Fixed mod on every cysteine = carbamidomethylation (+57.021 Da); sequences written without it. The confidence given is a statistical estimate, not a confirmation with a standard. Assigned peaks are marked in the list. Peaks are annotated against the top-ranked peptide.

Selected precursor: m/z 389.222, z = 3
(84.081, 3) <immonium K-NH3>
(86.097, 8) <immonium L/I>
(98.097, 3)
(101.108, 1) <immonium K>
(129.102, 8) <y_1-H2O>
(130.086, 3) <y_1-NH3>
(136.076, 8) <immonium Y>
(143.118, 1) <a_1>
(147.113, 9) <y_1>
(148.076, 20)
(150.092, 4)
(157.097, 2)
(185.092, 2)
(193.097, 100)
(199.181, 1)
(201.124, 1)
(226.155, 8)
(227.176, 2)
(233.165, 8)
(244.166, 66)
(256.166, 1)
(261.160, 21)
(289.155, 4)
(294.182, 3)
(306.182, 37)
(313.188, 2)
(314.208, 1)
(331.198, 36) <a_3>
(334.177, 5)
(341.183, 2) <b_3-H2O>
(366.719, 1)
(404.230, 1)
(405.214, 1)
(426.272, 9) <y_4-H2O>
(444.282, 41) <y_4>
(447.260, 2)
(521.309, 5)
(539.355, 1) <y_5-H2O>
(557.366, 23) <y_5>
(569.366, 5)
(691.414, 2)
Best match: [Acetyl]-KSTYSISPLK
Confidence: very likely, 85%
Runners-up: [Acetyl]-KSTYSISLPK - long shot, 10%
Mods: acetylation on the N-terminus
Matched intensity: 33%
Measured neutral mass: 1164.644 Da
Stretches of unproven order: K1-S5, S7-L9

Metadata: Species of origin: Borreliella burgdorferi. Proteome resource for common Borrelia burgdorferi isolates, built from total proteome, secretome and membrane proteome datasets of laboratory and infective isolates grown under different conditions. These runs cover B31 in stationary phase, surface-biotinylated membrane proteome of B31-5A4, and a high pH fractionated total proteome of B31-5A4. Cultured spirochetes; membrane proteins enriched by surface biotinylation, total proteome fractionated by high pH reversed-phase chromatography; tryptic digests analysed by LC-MS/MS (Q Exactive and other instruments). The sample: run type: fraction series; strain: B31-5A4; extract: total proteome, high pH reversed-phase fractionation; fraction: fraction 3.